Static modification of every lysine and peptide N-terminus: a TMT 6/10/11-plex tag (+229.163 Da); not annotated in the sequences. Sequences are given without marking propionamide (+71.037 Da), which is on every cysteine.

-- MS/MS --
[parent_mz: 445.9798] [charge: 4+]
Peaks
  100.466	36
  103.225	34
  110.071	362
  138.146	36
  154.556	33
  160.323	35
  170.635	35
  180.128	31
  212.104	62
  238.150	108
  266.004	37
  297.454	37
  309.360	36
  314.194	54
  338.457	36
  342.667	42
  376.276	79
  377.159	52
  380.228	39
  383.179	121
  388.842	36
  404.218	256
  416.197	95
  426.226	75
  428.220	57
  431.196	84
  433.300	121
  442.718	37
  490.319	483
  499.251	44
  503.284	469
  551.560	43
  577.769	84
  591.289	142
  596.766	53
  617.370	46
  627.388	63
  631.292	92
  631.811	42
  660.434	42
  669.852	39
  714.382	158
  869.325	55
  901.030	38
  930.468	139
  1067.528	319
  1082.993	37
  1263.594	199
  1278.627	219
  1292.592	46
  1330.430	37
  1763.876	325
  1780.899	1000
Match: CVPNHCEHGGK
How sure: high
Formula: C69[13C]8H123N21[15N]2O21S2
Calculated mass: 1779.8914 Da
Precursor mass error: -0.8 ppm
Backbone bonds with an ion: 9 of 10
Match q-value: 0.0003
Organism: Mus musculus
Order not shown by the fragments: C6-E7
Explained peaks: 376.276 (y1), 433.300 (y2), 490.319 (y3), 314.194 (y4^2), 930.468 (y6), 1067.528 (y7), 591.289 (y8^2), 1278.627 (y9), 404.218 (b1), 503.284 (b2), 714.382 (b4), 426.226 (b5^2), 577.769 (b7^2), 180.128 (y1-NH3^2), 1780.899 (precursor), 212.104 (int. PN), 110.071 (H immonium)

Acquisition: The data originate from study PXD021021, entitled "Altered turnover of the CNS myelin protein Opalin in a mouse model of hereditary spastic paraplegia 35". The material is from Mus musculus. The sample was digested using trypsin. Instrument for these spectra: LTQ Orbitrap Velos. Fragments with a clear isotope pattern were recalculated as singly charged ions.